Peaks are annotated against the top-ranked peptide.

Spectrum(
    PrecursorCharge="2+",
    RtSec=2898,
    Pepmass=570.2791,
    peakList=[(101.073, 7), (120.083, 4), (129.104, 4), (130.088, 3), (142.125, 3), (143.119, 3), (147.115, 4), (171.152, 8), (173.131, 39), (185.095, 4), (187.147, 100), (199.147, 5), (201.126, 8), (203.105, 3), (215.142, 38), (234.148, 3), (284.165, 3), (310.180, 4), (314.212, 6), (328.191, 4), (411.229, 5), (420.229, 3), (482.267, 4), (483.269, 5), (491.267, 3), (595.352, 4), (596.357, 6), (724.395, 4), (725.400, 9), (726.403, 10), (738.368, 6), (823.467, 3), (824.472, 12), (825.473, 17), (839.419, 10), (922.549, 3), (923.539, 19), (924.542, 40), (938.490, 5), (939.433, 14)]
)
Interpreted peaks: 120.083 = imm F | 129.104 = y1-H2O+ | 130.088 = y1-NH3+ | 147.115 = y1+ | 173.131 = a2+ | 201.126 = b2+ | 234.148 = y2+ | 420.229 = y3+ | 491.267 = y4+ | 939.433 = y8+
Leading candidate: SIDGFEAWSK
Certainty: 85%
Formula: C52H74N12O17
Matched intensity: 19%
Bonds covered: 5 of 9
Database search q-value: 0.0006
Taxon: Carnobacterium maltaromaticum
Precursor neutral mass: 1138.544 Da
Peptide ends: one end was not made by the enzyme

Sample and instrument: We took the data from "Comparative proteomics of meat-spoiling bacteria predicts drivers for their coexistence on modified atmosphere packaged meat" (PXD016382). Experimental condition: material: bacterial cells; medium: meat simulation medium; time: exponential growth phase. Proteins were cut into peptides with trypsin. Fragmentation was carried out by HCD, with Q Exactive HF-X as the instrument.